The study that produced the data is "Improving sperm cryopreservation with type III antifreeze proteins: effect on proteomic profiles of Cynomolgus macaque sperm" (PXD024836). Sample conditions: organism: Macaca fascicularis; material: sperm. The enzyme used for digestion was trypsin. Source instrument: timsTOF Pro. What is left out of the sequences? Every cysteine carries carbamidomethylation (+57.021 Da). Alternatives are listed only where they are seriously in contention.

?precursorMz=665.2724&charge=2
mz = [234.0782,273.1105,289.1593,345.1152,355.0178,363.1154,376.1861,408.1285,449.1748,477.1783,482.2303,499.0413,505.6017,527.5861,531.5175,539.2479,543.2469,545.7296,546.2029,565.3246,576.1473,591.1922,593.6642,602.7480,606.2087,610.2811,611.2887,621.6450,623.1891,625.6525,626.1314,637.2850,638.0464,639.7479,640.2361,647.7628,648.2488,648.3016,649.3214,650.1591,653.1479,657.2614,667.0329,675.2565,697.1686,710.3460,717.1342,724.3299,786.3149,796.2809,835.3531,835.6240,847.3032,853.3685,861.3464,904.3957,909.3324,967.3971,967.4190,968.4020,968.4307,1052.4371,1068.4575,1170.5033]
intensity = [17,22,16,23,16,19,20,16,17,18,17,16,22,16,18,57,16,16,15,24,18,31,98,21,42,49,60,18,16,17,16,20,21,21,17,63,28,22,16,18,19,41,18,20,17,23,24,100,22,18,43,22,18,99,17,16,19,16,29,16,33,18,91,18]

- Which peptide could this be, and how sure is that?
  CTTNENAYSNR
Confidence in the match: very high

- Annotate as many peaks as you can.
  289.1593 y2; 376.1861 y3; 539.2479 y4; 610.2811 y5; 724.3299 y6; 853.3685 y7; 967.4190 y8; 1068.4575 y9; 477.1783 b4; 606.2087 b5; 835.3531 y7-H2O; 345.1152 b3-H2O; 449.1748 a4; 968.4307 y8 13C